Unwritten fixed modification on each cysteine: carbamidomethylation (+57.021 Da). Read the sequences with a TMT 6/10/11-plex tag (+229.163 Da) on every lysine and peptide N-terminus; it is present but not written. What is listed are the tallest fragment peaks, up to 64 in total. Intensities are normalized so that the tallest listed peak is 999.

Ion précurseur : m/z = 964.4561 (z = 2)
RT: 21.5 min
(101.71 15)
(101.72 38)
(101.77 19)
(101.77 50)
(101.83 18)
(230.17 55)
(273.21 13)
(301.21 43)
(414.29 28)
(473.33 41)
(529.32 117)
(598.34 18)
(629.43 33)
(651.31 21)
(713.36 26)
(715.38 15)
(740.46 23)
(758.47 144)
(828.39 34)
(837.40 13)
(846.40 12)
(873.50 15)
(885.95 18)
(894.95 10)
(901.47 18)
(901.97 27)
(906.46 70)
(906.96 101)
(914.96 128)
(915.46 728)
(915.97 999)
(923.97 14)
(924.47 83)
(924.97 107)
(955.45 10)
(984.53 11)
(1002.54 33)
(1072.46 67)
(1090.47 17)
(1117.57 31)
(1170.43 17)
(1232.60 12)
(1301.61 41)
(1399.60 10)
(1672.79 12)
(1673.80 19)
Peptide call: ALDS[+79.9663]DDEDERPK
Conf.: high, 99%
Mods: phosphorylation on S4
Share of listed intensity explained: 76%
Cleavages seen: 10 of 11
Source protein: Protein IWS1 homolog isoform X1 (iws1, A0A8M1RRH3)
Interpreted peaks: 230.17 [tag ion]; 273.21 [a1]; 301.21 [b1]; 414.29 [b2]; 473.33 [y2]; 529.32 [b3]; 598.34 [b4-H3PO4]; 629.43 [y3]; 651.31 [y9-H3PO4^2+]; 713.36 [b5-H3PO4]; 740.46 [y4-H2O]; 758.47 [y4]; 828.39 [b6-H3PO4]; 873.50 [y5]; 915.46 [precursor-H3PO4^2+]; 915.97 [precursor-H3PO4^2+ M+1]; 955.45 [precursor-H2O^2+]; 984.53 [y6-H2O]; 1002.54 [y6]; 1072.46 [b8-H3PO4]; 1117.57 [y7]; 1170.43 [b8]; 1232.60 [y8]; 1301.61 [y9-H3PO4]

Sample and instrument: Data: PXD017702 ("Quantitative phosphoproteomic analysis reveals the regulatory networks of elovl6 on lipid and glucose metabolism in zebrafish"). Species: Danio rerio. Sample details: material: liver; extract: IMAC phosphopeptide enrichment; tmt mix: wild type and elovl6 knockout livers. The digestion used trypsin. Fragmentation was carried out by HCD, with Q Exactive Plus as the instrument.